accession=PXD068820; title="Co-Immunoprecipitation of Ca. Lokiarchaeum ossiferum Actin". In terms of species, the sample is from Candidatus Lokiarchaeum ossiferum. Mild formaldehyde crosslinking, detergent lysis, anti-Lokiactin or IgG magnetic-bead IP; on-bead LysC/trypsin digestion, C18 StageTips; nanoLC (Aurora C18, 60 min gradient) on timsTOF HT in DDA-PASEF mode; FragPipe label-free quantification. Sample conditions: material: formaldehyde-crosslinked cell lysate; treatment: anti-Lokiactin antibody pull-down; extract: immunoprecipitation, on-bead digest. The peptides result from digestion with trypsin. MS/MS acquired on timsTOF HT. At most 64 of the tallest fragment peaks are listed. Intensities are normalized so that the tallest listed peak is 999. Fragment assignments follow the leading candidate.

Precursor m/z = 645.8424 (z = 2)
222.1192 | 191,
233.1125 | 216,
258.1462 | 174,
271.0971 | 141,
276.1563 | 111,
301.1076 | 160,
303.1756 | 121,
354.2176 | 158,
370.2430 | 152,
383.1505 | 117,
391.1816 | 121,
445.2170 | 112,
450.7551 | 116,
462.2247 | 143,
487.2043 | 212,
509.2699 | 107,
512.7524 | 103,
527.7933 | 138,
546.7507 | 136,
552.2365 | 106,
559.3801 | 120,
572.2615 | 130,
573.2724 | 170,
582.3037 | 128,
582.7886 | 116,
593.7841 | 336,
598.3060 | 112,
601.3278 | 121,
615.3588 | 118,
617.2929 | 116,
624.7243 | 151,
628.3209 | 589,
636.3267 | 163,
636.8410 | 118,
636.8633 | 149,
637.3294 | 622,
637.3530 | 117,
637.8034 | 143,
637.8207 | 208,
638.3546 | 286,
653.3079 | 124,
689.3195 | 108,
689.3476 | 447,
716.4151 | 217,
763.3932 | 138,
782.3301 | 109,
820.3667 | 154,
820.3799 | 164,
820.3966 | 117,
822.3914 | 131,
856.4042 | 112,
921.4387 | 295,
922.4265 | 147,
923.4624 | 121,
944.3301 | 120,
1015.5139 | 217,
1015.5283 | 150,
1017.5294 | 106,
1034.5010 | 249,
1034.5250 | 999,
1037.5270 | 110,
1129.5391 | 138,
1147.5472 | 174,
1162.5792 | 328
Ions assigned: 276.16 = y2, 391.18 = y3, 462.22 = y4, 689.35 = y6, 820.38 = y7, 921.44 = y8, 1034.53 = y9, 1162.58 = y10, 370.24 = b3, 450.76 = b8++, 1015.53 = b9, 258.15 = y2-H2O, 573.27 = y10-NH3++, 636.84 = precursor-H2O++, 637.33 = precursor-NH3++
Candidates, best first:
* KQITMLNADEK [almost certain]
PTMs: none
Elemental formula: C54H95N15O19S
Mass error: +4.1 ppm
Share of listed intensity explained: 35%
Bond coverage: 8 of 10
Protein: Uncharacterized protein (NEF87_002732, A0ABY6HVR2)
Protein positions: 119-129
Residues the ladder does not order: L6-N7, E10-K11